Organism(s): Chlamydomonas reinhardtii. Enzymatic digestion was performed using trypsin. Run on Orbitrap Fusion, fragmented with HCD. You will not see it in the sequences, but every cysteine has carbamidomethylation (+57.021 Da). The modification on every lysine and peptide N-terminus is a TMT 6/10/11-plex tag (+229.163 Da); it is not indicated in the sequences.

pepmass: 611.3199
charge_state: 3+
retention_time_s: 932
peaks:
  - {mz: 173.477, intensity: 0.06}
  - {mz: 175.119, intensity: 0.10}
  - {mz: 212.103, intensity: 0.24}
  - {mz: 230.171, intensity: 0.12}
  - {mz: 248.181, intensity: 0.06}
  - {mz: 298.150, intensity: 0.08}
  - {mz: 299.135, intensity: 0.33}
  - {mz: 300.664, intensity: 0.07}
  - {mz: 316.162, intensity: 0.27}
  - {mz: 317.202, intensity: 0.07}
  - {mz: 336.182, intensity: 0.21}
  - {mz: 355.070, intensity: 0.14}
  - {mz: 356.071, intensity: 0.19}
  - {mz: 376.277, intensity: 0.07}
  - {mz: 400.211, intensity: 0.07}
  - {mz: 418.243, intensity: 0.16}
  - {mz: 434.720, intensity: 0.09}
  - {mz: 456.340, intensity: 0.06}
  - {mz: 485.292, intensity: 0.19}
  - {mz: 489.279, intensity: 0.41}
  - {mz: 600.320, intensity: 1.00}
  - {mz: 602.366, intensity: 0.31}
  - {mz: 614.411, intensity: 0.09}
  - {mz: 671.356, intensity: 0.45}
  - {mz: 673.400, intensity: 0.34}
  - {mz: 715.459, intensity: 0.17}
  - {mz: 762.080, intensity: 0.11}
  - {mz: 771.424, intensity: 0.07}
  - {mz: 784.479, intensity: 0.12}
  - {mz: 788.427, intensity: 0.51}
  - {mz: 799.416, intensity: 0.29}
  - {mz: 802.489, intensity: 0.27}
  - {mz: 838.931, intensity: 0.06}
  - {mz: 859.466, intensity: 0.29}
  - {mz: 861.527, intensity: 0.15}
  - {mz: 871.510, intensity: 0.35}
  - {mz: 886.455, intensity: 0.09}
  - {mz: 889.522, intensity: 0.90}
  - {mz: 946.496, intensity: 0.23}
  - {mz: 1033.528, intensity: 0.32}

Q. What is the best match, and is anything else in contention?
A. SPADAQSSADAIAATAR (very strong)

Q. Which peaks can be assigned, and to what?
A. 175.119 = y1; 230.171 = whole tag; 317.202 = b1; 418.243 = y4; 485.292 = b3; 489.279 = y5; 600.320 = b4; 602.366 = y6; 671.356 = b5; 673.400 = y7; 771.424 = a6; 788.427 = y8; 799.416 = b6; 859.466 = y9; 886.455 = b7; 946.496 = y10; 1033.528 = y11

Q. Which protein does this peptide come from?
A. Protein phosphatase (CHLRE_06g257850v5, A0A2K3DMI8), residues 263 to 279.